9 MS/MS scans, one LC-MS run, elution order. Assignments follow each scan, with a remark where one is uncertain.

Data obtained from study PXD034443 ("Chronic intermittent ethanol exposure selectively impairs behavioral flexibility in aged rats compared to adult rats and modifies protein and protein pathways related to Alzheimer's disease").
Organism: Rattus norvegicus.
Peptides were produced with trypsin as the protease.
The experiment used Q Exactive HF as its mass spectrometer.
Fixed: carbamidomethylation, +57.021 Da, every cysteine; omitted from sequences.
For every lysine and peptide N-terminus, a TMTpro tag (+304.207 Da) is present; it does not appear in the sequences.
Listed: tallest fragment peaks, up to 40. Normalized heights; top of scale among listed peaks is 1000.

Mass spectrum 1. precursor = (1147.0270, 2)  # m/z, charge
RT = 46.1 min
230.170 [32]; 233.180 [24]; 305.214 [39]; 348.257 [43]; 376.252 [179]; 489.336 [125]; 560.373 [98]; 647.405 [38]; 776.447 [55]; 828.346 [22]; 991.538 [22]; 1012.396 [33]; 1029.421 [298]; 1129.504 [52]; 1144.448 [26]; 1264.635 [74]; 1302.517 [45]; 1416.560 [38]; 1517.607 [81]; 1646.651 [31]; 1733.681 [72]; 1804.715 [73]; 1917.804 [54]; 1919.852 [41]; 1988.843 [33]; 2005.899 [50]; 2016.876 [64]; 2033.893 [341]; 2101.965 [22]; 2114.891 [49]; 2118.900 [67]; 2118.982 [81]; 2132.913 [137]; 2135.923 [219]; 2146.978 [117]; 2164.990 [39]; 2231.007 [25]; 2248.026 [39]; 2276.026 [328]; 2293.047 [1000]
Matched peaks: no ion series assigned
Match: no reliable match

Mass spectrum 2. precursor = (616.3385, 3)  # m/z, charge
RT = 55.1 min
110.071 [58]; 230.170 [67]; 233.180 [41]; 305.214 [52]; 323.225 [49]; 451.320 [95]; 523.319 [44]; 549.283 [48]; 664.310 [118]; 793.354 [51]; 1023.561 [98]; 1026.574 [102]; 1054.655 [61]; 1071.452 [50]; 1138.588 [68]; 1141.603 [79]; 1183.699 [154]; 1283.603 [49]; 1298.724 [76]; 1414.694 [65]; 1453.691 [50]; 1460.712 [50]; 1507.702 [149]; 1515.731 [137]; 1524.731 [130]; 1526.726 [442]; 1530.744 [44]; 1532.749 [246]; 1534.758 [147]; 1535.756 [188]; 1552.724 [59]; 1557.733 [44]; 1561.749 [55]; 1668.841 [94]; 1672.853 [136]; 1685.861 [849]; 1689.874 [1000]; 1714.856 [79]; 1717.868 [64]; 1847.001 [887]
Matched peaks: no ion series assigned
Match: unknown

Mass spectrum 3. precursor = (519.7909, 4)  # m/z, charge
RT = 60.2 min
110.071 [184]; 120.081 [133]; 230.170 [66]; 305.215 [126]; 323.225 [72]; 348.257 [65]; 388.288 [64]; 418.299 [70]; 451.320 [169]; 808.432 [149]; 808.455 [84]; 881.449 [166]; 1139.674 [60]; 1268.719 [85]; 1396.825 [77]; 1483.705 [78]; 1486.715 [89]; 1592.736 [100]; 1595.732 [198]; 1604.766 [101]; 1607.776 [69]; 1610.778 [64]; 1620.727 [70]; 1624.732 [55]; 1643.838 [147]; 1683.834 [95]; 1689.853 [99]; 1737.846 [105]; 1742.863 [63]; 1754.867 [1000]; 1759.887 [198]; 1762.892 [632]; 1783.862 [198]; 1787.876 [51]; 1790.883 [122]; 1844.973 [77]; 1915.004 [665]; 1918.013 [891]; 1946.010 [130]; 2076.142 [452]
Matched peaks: no ion series assigned
Match: no peptide assigned

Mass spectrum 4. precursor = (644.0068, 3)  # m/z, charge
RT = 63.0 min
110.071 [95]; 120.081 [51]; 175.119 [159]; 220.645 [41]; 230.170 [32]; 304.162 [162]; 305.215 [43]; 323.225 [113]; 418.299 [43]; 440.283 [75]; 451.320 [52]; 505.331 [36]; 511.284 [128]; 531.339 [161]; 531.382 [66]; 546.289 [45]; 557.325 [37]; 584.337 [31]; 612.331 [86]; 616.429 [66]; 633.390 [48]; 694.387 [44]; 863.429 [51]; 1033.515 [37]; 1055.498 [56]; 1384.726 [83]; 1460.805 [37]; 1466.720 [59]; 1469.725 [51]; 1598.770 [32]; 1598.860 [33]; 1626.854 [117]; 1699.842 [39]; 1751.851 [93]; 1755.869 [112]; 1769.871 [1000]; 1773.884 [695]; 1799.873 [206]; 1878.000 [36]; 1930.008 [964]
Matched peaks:
y1: 175.119
y2: 304.162
y4: 546.289
y9: 1033.515
b2: 505.331
b3: 633.390
b10: 1384.726
b12: 1626.854
a12: 1598.860
prec: 1930.008
intact tag: 305.215
Match: TVQIEASTVEIEER plus a sodium ion in place of a proton (+21.982 Da), site not determined (40%); else none of these (60%)

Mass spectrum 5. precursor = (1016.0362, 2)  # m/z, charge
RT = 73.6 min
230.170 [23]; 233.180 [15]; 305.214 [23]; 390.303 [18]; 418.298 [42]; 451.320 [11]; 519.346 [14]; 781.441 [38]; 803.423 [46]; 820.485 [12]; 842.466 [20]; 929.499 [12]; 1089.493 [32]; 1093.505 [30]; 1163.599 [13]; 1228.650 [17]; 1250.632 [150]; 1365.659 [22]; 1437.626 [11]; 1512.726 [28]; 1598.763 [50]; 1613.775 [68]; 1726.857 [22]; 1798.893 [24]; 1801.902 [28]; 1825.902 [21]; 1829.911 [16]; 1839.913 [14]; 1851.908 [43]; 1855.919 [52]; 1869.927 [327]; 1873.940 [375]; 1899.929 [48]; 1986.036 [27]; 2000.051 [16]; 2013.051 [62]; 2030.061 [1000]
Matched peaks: no ion series assigned
Match: unidentified

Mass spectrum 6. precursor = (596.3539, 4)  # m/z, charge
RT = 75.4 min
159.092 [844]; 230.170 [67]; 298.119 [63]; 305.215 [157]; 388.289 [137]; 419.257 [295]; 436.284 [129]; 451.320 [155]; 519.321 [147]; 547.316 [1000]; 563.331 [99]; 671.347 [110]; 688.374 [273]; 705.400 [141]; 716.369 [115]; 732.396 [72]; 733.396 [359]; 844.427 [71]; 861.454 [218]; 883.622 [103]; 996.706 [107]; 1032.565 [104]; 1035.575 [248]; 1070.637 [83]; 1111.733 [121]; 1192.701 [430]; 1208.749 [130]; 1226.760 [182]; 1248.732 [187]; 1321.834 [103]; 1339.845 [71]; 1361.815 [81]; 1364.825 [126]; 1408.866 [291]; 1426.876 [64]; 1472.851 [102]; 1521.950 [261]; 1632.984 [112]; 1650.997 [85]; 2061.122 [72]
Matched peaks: no ion series assigned
Match: no confident match

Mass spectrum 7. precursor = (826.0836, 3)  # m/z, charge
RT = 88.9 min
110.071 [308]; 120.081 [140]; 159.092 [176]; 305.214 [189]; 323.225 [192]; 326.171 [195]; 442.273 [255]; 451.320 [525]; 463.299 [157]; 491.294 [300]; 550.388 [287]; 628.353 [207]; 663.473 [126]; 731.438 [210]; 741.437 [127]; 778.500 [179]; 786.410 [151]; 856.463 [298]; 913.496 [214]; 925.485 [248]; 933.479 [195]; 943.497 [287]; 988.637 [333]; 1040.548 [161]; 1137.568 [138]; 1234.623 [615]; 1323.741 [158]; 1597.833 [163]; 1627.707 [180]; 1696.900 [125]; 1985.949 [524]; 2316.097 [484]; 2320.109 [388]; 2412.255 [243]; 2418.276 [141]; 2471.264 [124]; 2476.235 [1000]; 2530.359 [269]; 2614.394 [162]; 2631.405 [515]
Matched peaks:
y1: 451.320
y2: 550.388
y15: 1985.949
b1: 491.294
b11: 1627.707
a1: 463.299
prec: 2476.235
internal-PEV: 326.171
imm(W): 159.092
intact tag: 305.214
Match: WPEVDDDSIEDLGEVK plus a sodium ion in place of a proton (+21.982 Da), site not determined (40%); else none of these (60%)

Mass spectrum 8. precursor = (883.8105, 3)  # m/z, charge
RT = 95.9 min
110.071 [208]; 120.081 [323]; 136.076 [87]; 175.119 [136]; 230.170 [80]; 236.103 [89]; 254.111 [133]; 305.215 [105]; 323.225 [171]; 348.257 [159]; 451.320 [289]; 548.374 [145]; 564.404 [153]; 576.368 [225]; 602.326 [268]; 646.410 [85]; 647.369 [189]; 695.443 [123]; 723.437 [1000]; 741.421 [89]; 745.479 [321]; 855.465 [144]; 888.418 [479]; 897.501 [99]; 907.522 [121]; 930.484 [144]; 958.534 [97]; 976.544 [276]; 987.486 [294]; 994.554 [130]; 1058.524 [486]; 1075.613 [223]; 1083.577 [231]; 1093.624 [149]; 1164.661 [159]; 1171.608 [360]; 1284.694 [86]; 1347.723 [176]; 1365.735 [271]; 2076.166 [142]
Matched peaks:
y1: 175.119
y5: 602.326
y8: 888.418
y9: 987.486
y10: 1058.524
y11: 1171.608
y12: 1284.694
b3: 576.368
b4: 723.437
b6: 907.522
b7: 994.554
b8: 1093.624
b9: 1164.661
b11: 1365.735
b7-H2O: 976.544
b8-H2O: 1075.613
b11-H2O: 1347.723
a1: 348.257
a3: 548.374
a4: 695.443
imm(F): 120.081
intact tag: 305.215
Match: ASLFPSSVANSLIAVGNDGLQER (99%)
PTMs: only the fixed ones
Explained intensity: 67%
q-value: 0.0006

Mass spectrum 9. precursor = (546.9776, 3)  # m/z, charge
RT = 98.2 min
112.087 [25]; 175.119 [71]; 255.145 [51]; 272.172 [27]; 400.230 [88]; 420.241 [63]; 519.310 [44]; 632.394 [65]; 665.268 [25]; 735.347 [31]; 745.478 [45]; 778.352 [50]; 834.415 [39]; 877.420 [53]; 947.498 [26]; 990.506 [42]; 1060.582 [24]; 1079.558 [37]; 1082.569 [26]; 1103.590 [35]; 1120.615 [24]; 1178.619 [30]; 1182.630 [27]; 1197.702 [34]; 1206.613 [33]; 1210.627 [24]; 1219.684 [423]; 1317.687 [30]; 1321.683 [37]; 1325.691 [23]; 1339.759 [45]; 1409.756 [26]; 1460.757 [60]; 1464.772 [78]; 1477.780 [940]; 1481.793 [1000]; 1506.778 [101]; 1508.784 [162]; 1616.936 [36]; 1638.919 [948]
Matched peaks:
y1: 175.119
y2: 272.172
y4: 400.230
y10: 1120.615
y11: 1219.684
b1: 420.241
b2: 519.310
b3: 632.394
b4: 745.478
y2-NH3: 255.145
y6-NH3: 665.268
y7-NH3: 778.352
y8-NH3: 877.420
y9-NH3: 990.506
y10-NH3: 1103.590
prec: 1638.919
imm(R-NH3): 112.087
Match: DVLLVLMEGAPR with a sodium ion in place of a proton (+21.982 Da) (unlocalised) (90%)
From protein: Probable proton-coupled zinc antiporter SLC30A3 (Slc30a3, Q6QIX3)
Protein positions: 287-298